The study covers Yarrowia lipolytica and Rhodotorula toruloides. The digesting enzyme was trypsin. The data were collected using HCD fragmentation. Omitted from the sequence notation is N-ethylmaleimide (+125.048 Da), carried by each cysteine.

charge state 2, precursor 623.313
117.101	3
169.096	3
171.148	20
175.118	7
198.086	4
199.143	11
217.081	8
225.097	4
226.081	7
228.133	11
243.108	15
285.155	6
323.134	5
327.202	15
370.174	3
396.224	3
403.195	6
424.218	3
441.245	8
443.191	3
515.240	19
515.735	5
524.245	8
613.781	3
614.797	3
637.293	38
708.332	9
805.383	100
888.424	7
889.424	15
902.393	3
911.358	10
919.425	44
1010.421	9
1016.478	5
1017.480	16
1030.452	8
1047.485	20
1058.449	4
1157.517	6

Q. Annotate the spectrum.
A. 175.118 y1, 637.293 y5, 708.332 y6, 805.383 y7, 403.195 y7^2+, 919.425 y8, 1047.485 y9, 524.245 y9^2+, 199.143 b2, 327.202 b3, 441.245 b4, 902.393 y8-NH3, 1030.452 y9-NH3, 515.240 y9-H2O^2+, 515.735 y9-NH3^2+, 424.218 b4-NH3, 171.148 a2, 614.797 precursor-NH3^2+, 169.096 int. PA, 228.133 int. VQ, 243.108 int. QN

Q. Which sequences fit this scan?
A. VVQNPAPYSDR (confident, 99%)

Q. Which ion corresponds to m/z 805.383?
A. m/z 805.383 is labelled y7, which refers to the last 7 residues (PAPYSDR), charge 1+.